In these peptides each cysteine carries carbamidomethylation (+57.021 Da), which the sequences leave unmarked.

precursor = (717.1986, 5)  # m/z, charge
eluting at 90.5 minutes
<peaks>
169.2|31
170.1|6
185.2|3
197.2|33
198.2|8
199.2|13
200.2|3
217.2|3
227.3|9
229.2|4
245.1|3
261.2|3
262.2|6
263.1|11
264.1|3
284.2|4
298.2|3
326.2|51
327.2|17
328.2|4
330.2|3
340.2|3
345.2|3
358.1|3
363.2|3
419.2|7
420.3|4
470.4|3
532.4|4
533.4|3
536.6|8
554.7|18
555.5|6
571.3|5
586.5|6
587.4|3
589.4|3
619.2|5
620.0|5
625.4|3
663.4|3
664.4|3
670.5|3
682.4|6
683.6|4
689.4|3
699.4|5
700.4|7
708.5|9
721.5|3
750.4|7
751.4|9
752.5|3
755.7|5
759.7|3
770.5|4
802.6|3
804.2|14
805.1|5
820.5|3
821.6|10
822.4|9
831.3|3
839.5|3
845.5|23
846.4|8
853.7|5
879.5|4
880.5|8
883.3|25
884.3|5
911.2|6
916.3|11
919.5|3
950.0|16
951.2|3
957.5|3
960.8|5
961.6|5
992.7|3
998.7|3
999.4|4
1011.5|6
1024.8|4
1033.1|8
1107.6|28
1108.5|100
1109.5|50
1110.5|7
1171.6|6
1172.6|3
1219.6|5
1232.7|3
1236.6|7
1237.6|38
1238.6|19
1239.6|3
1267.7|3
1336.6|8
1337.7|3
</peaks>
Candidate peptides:
- LLFNTFTVLAGEDLKVDVPFIGRPTPAVTWHK: confident
Precursor mass error: +3.3 ppm
Bonds covered: 6 of 31
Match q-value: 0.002
Protein's organism: Homo sapiens
Order taken from the database: F3-T5, F6-L9, A10-V16, D17-V18, P19-W30, H31-K32
Assigned peaks:
- y2 +HK, 284.2
- y14²⁺, 804.2
- y16²⁺ +DV, 911.2
- y23³⁺, 845.5
- b2 +LL, 227.3
- b5 +FNT, 589.4
- a2, 199.2
- a6, 708.5
- y22³⁺ or y7-NH3, 821.6

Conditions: The sample derives from Homo sapiens. Conditions of this sample: material: skeletal muscle biopsy; clinical group: healthy (no neuromuscular disorder); extract: whole tissue protein lysate, tryptic digest. For digestion, trypsin was used. Precursors were fragmented using HCD; instrument: Orbitrap Fusion Lumos. Fragments were measured at unit resolution, so match them within 0.5 m/z.